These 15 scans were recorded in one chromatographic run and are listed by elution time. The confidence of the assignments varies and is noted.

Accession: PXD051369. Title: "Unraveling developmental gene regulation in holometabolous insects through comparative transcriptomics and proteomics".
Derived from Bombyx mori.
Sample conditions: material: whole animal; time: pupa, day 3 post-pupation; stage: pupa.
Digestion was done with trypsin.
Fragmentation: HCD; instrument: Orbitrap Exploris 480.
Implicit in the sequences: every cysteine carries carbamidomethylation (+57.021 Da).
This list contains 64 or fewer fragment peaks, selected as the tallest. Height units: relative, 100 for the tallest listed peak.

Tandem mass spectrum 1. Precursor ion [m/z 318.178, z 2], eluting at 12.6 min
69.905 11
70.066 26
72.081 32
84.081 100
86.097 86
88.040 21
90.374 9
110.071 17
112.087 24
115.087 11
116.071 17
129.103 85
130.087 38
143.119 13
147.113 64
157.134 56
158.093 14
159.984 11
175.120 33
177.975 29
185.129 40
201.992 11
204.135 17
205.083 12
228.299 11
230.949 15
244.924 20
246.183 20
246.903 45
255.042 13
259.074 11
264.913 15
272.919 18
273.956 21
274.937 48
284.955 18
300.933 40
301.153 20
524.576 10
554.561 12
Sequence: not identified

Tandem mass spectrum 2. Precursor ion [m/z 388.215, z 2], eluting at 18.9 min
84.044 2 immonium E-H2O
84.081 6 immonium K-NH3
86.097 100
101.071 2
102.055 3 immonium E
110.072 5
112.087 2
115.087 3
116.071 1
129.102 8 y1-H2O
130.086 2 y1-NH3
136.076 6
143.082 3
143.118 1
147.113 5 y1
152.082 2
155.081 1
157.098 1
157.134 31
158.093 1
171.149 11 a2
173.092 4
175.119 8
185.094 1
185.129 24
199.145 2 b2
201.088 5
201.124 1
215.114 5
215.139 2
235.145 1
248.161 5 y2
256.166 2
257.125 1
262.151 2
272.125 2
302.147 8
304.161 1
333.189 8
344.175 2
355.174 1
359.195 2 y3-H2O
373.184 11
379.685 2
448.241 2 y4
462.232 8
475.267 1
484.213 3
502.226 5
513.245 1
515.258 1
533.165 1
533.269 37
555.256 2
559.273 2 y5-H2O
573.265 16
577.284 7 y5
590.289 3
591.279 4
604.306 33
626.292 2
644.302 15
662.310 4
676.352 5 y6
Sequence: VVEAETK
P(correct): 0.90
PTMs: none
Theoretical neutral mass: 774.4123 Da
Residues whose order the peaks leave open: A4-E5

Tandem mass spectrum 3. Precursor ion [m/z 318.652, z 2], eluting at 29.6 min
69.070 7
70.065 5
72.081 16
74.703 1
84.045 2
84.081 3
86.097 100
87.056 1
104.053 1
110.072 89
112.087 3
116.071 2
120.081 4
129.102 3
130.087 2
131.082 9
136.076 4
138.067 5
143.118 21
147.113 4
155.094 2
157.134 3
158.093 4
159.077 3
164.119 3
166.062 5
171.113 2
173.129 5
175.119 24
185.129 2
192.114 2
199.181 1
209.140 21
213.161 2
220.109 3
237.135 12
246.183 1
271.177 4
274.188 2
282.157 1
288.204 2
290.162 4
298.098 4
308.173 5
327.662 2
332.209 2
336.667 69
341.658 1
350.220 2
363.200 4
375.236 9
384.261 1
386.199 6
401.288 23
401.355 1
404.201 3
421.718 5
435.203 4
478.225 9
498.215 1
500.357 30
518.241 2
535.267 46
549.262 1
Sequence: no peptide assigned

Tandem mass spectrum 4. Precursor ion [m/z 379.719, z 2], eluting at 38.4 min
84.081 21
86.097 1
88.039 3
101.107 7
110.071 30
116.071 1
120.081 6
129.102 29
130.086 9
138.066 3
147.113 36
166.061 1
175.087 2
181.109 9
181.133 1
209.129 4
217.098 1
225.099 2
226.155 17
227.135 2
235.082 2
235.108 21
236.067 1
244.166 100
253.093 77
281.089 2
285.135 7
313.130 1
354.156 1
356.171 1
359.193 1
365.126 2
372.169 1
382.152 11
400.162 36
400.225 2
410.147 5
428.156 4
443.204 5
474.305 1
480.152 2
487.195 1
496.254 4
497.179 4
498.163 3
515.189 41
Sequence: unassigned

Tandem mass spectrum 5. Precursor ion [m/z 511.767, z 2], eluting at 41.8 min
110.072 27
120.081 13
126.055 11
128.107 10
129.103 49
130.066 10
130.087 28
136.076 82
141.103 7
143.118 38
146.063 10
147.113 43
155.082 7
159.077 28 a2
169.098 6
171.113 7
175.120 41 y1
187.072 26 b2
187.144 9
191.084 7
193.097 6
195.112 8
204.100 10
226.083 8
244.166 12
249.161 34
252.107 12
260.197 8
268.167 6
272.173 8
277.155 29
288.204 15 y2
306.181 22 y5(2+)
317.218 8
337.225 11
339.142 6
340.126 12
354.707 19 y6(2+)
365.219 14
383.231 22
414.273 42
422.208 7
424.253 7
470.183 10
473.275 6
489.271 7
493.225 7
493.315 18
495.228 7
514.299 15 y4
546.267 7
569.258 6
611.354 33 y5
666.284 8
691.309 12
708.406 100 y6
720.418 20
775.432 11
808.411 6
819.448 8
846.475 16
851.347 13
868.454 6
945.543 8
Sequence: DAQPPPEIR
P(correct): 0.90
PTMs: none
Theoretical neutral mass: 1021.5193 Da
Residues whose order the peaks leave open: D1-A2, P6-E7

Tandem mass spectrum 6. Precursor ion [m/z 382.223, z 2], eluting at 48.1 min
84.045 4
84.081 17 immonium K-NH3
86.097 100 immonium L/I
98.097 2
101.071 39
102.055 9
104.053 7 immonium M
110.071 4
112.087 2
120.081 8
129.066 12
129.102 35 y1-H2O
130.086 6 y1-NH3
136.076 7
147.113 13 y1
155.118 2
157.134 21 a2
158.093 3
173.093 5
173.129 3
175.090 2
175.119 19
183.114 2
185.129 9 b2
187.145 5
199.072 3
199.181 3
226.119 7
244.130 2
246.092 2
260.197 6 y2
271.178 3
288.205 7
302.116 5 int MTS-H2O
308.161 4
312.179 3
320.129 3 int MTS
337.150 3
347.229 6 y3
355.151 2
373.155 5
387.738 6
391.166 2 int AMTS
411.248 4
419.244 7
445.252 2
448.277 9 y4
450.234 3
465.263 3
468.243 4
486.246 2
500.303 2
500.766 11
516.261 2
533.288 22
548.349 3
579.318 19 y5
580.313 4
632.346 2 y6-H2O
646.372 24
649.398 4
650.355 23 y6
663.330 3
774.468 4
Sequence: LAMTSIK
P(correct): 0.98
PTMs: none
Theoretical neutral mass: 762.4310 Da
Residues whose order the peaks leave open: none
Looks chimeric with: GAEDKLNMIR, 3+, precursor 382.87. Ions: b2 129.066, y1 175.119, y2 288.205, y3 419.244, y4 533.288, y5 646.372, y6 774.468

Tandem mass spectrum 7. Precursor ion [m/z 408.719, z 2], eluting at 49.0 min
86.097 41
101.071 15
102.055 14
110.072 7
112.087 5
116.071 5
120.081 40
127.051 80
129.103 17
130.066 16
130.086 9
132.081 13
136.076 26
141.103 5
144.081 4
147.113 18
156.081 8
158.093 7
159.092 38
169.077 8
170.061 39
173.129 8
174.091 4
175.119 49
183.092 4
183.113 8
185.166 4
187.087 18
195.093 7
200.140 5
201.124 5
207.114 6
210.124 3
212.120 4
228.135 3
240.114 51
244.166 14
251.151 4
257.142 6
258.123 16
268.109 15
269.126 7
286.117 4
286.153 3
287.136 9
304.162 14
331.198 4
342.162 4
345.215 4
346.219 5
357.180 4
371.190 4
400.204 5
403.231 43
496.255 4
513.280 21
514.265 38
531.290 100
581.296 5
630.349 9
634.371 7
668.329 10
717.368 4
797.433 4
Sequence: unassigned

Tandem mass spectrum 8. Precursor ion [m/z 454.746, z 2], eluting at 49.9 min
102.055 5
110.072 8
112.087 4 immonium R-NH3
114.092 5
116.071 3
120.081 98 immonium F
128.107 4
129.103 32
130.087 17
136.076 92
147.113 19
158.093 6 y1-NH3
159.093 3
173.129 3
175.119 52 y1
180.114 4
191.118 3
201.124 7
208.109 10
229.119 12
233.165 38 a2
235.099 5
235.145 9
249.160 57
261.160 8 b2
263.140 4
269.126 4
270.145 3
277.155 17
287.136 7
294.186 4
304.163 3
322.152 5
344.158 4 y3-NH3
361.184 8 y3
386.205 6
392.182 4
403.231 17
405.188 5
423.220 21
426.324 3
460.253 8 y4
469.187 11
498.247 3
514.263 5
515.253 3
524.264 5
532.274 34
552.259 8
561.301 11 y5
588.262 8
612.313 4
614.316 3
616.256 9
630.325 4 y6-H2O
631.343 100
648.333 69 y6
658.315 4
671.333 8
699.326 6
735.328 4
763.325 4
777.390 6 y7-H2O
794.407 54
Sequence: LFSTVADR
P(correct): 0.90
PTMs: none
Theoretical neutral mass: 907.4763 Da
Residues whose order the peaks leave open: L1-F2, A6-D7

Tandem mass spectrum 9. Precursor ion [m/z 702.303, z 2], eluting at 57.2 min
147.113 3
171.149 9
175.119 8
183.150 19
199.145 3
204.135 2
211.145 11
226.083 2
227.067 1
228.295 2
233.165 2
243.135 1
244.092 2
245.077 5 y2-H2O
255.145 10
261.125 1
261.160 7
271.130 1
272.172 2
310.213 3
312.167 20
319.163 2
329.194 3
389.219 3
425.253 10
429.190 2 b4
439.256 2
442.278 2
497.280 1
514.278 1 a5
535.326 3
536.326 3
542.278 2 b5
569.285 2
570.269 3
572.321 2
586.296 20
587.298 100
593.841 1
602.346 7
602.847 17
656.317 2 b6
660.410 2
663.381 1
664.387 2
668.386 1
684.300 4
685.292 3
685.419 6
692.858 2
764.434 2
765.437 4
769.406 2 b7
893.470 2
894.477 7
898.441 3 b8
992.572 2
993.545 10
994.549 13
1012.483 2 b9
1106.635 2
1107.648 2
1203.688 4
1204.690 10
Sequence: FGSHINLENEED
P(correct): 0.70
Other contenders: none of these, probability 0.30
Looks chimeric with: VVPIVETGAPYKK, 2+, precursor 700.91. Ions: y1 147.113, b2 199.145, y4 535.326, y6 663.381, y7 764.434, y8 893.470

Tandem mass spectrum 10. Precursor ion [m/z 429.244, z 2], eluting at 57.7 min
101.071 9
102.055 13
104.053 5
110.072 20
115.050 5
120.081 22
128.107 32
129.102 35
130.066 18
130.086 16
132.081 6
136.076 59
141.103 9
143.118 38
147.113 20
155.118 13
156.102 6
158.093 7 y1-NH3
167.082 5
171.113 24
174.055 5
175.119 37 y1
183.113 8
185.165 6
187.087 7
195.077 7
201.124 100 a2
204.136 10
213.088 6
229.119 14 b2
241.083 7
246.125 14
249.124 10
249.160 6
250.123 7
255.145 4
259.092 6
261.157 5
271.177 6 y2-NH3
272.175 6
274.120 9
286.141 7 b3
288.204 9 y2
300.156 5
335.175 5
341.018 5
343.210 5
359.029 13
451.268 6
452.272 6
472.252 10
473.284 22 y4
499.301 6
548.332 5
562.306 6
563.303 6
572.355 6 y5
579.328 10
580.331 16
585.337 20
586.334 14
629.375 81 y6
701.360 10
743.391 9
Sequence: DIGVANIR
P(correct): 0.75
Other contenders: none of these, probability 0.25

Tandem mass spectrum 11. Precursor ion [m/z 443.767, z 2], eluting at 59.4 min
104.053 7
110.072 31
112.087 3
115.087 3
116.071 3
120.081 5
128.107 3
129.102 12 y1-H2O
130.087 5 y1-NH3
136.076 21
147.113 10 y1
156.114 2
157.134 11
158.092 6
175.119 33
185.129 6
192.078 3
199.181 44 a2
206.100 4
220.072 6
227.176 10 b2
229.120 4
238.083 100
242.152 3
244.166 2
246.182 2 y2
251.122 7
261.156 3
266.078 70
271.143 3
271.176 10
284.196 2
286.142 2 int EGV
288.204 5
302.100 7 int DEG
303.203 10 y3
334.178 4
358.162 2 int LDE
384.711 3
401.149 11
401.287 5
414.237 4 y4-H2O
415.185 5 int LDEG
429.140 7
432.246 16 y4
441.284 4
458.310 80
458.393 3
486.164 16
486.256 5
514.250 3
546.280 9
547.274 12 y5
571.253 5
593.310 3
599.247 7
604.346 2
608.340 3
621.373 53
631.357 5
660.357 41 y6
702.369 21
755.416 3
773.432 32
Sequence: ILLDEGVK
P(correct): 0.98
PTMs: none
Theoretical neutral mass: 885.5171 Da
Residues whose order the peaks leave open: none

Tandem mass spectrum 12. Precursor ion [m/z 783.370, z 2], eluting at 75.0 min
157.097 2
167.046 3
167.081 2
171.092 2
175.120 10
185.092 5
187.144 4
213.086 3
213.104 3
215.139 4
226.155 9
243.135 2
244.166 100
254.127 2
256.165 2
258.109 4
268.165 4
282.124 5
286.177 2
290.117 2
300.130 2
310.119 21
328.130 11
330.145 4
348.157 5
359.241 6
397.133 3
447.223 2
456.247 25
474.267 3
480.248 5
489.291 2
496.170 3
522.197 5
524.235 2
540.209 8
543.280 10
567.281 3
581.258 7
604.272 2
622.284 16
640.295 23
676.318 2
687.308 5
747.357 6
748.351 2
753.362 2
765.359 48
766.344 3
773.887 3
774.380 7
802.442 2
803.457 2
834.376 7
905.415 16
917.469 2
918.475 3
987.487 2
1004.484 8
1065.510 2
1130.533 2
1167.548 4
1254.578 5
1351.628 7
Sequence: unidentified

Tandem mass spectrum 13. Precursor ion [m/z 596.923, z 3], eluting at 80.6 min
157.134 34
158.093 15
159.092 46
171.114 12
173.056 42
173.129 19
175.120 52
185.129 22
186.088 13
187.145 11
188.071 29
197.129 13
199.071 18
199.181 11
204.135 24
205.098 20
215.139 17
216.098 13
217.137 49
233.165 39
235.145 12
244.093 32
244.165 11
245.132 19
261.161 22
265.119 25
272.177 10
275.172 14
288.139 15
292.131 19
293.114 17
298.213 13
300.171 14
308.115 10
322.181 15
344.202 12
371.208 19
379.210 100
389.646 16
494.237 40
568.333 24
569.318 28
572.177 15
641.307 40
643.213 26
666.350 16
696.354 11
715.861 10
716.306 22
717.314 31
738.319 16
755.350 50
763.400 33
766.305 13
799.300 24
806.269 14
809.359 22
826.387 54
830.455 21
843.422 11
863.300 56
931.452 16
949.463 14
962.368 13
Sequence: unidentified

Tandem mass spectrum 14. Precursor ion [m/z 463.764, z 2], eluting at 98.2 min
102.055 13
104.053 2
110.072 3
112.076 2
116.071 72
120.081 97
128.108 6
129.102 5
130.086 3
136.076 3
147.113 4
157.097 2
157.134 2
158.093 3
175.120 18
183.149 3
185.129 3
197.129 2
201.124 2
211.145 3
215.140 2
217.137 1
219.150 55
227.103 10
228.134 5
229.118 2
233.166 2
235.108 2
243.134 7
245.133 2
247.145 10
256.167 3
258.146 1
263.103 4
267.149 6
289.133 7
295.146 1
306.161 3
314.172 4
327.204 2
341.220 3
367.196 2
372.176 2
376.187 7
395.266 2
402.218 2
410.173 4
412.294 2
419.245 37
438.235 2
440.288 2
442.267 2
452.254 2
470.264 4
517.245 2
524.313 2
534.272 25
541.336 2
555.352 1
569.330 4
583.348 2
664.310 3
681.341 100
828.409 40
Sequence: unidentified

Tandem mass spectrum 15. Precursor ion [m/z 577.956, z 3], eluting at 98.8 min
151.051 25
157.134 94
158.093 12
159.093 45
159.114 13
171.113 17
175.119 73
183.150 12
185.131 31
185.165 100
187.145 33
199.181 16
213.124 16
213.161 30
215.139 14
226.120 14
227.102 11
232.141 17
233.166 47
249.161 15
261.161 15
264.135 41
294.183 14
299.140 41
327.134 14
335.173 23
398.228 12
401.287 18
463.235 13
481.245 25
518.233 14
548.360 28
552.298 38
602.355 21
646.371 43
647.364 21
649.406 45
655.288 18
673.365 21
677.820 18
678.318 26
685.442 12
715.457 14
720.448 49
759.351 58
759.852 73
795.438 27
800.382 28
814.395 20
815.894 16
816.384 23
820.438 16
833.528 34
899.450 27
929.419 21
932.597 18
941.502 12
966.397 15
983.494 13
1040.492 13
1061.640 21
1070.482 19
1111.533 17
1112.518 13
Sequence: unassigned
Part of the spectrum fits: AIDENKEVLATFLIR, 3+, precursor 577.99. Ions: y1 175.119, y3 401.287, y5 649.406, b7 800.382, y7 833.528, b8 899.450, y8 932.597, y9 1061.640